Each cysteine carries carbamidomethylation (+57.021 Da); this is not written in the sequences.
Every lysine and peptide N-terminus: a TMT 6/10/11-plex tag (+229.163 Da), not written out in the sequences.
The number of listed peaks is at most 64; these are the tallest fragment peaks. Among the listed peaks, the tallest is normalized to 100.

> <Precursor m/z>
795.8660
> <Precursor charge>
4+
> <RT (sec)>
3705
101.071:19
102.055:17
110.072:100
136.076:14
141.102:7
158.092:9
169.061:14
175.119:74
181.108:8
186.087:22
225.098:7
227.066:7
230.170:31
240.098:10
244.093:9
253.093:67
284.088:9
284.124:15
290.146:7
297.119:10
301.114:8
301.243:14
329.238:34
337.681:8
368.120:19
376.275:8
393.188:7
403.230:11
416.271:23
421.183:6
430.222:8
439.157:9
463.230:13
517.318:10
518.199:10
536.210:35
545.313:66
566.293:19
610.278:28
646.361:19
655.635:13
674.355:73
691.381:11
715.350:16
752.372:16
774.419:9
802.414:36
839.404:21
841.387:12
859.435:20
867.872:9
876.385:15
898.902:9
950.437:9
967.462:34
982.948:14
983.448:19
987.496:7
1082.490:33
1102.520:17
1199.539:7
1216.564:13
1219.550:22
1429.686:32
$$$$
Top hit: VSEEQGQDNPADHDPIHDQSWYLDR (99%)
Modified residues: only the fixed ones | Molecular formula: C133[13C]4H199N38[15N]O49 | Error: -1.1 ppm | Intensity explained: 91% | Bonds covered: 21 of 24 | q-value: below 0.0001
Fragment matches: 101.07 is Imm-Q, 102.06 is Imm-E, 110.07 is Imm-H, 136.08 is Imm-Y, 158.09 is y1-17, 175.12 is y1, 186.09 is int. QG, 225.10 is int. DH-28, 230.17 is cleaved tag, 244.09 is int. QD, 253.09 is int. DH, 284.12 is int. PAD, 290.15 is y2, 301.11 is int. GQD, 301.24 is a1, 329.24 is b1, 368.12 is int. DHD, 403.23 is y3, 416.27 is b2, 421.18 is int. PADH, 439.16 is int. ADHD, 463.23 is int. WYL, 517.32 is a3, 536.21 is int. PADHD, 545.31 is b3, 566.29 is y4, 610.28 is y9(2+), 646.36 is a4, 655.64 is y16(3+), 674.36 is b4, 715.35 is y11(2+), 752.37 is y5, 774.42 is a5, 802.41 is b5, 839.40 is y6, 841.39 is y13(2+), 859.44 is b6, 867.87 is b14-17(2+), 876.39 is b14(2+), 898.90 is y14(2+), 950.44 is y7-17, 967.46 is y7, 982.95 is y16(2+), 983.45 is y16(2+) 13C, 987.50 is b7, 1082.49 is y8, 1102.52 is b8, 1199.54 is b9-17, 1216.56 is b9, 1219.55 is y9, 1429.69 is y11

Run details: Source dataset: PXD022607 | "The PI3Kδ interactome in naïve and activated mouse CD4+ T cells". Organism: Mus musculus. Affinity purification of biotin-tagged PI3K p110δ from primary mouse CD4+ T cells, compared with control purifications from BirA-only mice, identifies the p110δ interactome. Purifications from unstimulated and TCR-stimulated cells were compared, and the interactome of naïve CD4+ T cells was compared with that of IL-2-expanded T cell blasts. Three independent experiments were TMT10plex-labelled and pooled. Sample conditions: material: CD4+ T cell blasts; extract: streptavidin affinity purification; mixed: p110δ-AviTag vs control pull-down, unstimulated vs TCR-stimulated. Protein cleavage by trypsin. Instrument: Q Exactive Plus, HCD.